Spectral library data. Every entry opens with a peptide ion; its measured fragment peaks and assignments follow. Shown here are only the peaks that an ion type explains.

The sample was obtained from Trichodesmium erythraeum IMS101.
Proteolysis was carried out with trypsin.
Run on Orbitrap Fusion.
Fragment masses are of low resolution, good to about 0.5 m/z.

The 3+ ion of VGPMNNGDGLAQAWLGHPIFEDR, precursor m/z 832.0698
159.21: 13 [Imm-W]
175.21: 14 [y1]
254.24: 8 [b3]
290.25: 12 [y2]
419.35: 4 [y3]
457.27: 7 [y7²⁺]
482.31: 5 [b5-NH3]
542.33: 4 [y9²⁺]
566.34: 14 [y4]
567.36: 6 [y4 M+1]
635.36: 4 [y10²⁺]
679.40: 4 [y5]
758.44: 4 [y6-H2O]
759.42: 7 [y6-NH3]
770.39: 7 [y13²⁺]
776.46: 100 [y6]
777.42: 53 [y6 M+1]
855.45: 5 [y15²⁺]
913.47: 16 [y7]
914.43: 11 [y7 M+1]
970.47: 51 [y8]
971.47: 37 [y8 M+1]
1083.57: 28 [y9]
1269.60: 21 [y10]
1270.57: 20 [y10 M+1]
1340.62: 15 [y11]
1341.61: 16 [y11 M+1]
1468.69: 5 [y12]
1539.70: 6 [y13]
1540.66: 6 [y13 M+1]
Match confidence: 0.99

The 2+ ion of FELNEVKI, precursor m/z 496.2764
243.14: 10 [y2-NH3]
249.15: 100 [a2]
260.15: 53 [y2]
277.10: 51 [b2]
359.22: 21 [y3]
390.17: 5 [b3]
471.20: 6 [y4-NH3]
486.20: 14 [b4-H2O]
488.23: 8 [y4]
584.22: 6 [y5-H2O]
585.27: 12 [y5-NH3]
586.26: 6 [y5-NH3 M+1]
602.29: 21 [y5]
603.25: 9 [y5 M+1]
715.37: 31 [y6]
716.38: 16 [y6 M+1]
826.39: 6 [y7-H2O]
844.39: 16 [y7]
845.45: 10 [y7 M+1]
Match confidence: 0.99